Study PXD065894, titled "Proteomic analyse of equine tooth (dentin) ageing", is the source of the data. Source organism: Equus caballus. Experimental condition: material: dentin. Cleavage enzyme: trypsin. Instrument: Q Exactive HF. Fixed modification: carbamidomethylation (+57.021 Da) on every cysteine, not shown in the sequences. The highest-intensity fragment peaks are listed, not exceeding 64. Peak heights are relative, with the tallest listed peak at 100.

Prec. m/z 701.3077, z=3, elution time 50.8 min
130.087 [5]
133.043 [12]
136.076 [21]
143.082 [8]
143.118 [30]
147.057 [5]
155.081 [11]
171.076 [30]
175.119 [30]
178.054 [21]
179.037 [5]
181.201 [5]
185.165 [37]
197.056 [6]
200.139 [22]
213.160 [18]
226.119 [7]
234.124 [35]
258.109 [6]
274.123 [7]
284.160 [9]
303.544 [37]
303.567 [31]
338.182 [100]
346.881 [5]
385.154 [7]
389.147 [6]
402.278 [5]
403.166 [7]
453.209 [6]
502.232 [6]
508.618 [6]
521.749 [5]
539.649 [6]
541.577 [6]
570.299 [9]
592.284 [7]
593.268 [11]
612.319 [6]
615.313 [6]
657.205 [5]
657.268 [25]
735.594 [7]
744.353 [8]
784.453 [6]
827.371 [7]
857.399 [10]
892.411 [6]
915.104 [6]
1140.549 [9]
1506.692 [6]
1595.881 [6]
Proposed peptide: LVECLEGNCAEGLGM(+15.99)N(+0.98)YR (0.99)
Modified residues: oxidation on M15 and deamidation on N16; Bond coverage: 9 of 17; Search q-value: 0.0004; Protein's organism: Equus caballus
Peak annotations: y(1) 175.119 | y(2) 338.182 | y(3) 453.209 | y(5) 657.268 | y(7) 827.371 | b(2) 213.160 | b(4) 502.232 | b(5) 615.313 | b(6) 744.353 | y(5)-CH4SO 593.268 | y(8)-CH4SO 892.411 | a(2) 185.165 | internal AEG 258.109 | internal ECL-H2O 385.154 | internal VEC 389.147 | internal ECL 403.166 | immonium C(cam) 133.043 | immonium Y 136.076